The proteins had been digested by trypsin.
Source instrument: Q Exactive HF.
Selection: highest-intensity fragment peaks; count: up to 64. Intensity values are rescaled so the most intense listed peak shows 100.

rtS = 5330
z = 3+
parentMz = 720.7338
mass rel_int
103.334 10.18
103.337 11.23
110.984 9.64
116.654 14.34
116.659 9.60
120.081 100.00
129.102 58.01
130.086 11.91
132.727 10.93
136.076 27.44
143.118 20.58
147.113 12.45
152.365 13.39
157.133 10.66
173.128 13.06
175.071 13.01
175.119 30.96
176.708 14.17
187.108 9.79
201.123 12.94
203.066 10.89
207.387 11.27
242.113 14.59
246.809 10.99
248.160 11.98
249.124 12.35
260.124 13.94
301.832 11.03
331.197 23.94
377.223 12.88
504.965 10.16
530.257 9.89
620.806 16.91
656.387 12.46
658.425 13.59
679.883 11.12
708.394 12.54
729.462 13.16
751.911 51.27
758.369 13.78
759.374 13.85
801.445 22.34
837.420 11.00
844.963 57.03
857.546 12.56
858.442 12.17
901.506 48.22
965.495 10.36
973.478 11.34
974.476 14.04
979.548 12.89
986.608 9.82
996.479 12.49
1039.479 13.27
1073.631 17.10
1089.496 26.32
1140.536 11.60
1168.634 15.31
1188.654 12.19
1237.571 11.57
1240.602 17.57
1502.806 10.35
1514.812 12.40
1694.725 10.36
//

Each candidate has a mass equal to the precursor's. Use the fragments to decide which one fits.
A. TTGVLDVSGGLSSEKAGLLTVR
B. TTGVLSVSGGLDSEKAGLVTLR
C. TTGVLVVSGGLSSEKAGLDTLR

Best fit: B
b and y ion matches: 10 for A, 16 for B and 6 for C.

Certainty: high, 99%
Fragment assignments:
844.963	y17²⁺
751.911	y15²⁺
901.506	y18²⁺
175.119	y1
801.445	y16²⁺
1073.631	y10
242.113	b3-H2O
260.124	b3
658.425	y6
729.462	y7
979.548	y20²⁺
857.546	y8
708.394	y14²⁺
1188.654	y11
679.883	y13²⁺
1502.806	y15
986.608	y9